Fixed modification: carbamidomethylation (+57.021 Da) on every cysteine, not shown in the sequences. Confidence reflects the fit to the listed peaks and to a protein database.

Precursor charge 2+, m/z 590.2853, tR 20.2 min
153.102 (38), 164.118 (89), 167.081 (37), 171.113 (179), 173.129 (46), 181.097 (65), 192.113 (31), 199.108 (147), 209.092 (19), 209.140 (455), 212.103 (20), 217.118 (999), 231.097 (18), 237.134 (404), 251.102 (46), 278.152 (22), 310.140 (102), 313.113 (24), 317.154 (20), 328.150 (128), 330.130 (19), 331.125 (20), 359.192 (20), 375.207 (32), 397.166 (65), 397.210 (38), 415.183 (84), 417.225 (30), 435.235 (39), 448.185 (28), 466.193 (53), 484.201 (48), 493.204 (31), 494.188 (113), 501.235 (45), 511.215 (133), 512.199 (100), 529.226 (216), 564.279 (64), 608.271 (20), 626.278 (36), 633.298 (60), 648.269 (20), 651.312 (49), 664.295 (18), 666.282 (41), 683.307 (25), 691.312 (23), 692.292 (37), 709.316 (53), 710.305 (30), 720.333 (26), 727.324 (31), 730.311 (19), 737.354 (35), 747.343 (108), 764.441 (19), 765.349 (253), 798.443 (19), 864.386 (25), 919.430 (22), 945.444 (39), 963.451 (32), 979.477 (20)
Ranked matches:
1. HVPTESNPTPT - 99%
Mass error: -0.6 ppm; Bonds covered: 6 of 10; Protein match: 60S ribosomal protein L20 (MMYC01_200663, A0A175WJ80); Peptide ends: one end was not made by the enzyme
Interpreted peaks: y2 +PT 217.118; b2 +HV 237.134; b4 +PT 435.235; b5 +E 564.279; b6 +S 651.312; b7 +N 765.349; b9 +PT 963.451; y2-H2O 199.108; y4-H2O 397.210; y7-H2O 727.324; b4-H2O 417.225; b6-H2O 633.298; b6-H2O(2+) 317.154; b7-H2O 747.343; b9-H2O 945.444; a2 209.140; a7 737.354; int NP 212.103; int TE 231.097; int PTE-H2O 310.140; int ESN-H2O 313.113; int PTE 328.150; int ESN 331.125; int PTES 415.183; int PTESN 529.226; int PTESNP 626.278

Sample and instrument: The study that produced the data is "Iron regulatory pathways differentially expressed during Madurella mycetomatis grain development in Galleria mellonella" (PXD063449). This sample is of Madurella mycetomatis origin. Sample conditions: strain: MM55; material: mycelia; treatment: iron limitation; time: 7 days; medium: iron-deplete yeast nitrogen base with glucose and glutamine, pH 6.5; extract: SDS lysate, FASP tryptic digest. The digesting enzyme was trypsin. For these measurements the instrument was Q Exactive and fragmentation was done by HCD.